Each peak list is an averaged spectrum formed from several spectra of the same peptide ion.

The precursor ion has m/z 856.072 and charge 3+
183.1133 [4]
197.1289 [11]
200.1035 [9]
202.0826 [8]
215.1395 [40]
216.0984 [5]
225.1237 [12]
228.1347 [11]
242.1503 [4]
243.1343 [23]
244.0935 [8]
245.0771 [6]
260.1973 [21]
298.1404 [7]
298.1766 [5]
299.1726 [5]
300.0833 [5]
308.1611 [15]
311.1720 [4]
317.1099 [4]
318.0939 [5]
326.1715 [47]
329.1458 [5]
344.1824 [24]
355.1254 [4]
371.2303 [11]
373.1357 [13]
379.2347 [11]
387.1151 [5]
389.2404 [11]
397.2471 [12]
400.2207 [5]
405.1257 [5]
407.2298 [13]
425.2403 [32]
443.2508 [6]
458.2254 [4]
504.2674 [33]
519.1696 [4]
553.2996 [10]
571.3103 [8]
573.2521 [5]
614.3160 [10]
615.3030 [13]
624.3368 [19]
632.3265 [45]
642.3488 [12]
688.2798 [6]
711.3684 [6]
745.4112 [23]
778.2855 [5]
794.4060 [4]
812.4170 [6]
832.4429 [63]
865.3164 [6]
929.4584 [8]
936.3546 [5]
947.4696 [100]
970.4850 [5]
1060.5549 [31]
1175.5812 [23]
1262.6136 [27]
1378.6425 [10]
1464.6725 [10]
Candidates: {"ELTVQASTGTNSDSDLDSIQDEIK": "firm, 99%"}
Explained intensity: 85% | Stretches of unproven order: E1-L2, S7-N11, S12-D13, I23-K24
Annotated peaks: int. QA at 200.1035; int. NS at 202.0826; a2 at 215.1395; int. TN at 216.0984; b2-H2O at 225.1237; int. VQ at 228.1347; int. IQ at 242.1503; b2 at 243.1343; int. QD at 244.0935; int. DE at 245.0771; y2 at 260.1973; int. VQA at 299.1726; int. DSD-H2O at 300.0833; int. NSD at 317.1099; int. DSD at 318.0939; b3-H2O at 326.1715; b3 at 344.1824; int. QDE-H2O at 355.1254; y3-H2O at 371.2303; int. QDE at 373.1357; y3 at 389.2404; int. TVQA at 400.2207; int. SDSD at 405.1257; b4-H2O at 425.2403; b4 at 443.2508; y4 at 504.2674; b5-H2O at 553.2996; b5 at 571.3103; y5-H2O at 614.3160; y5-NH3 at 615.3030; b6-H2O at 624.3368; y5 at 632.3265; b6 at 642.3488; b7-H2O at 711.3684; y6 at 745.4112; b8-H2O at 812.4170; y7 at 832.4429; y8-H2O at 929.4584; y8 at 947.4696; b10-H2O at 970.4850; y9 at 1060.5549; y10 at 1175.5812; y11 at 1262.6136; y13 at 1464.6725

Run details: The sample under study is from Escherichia coli. Fragmentation technique: HCD.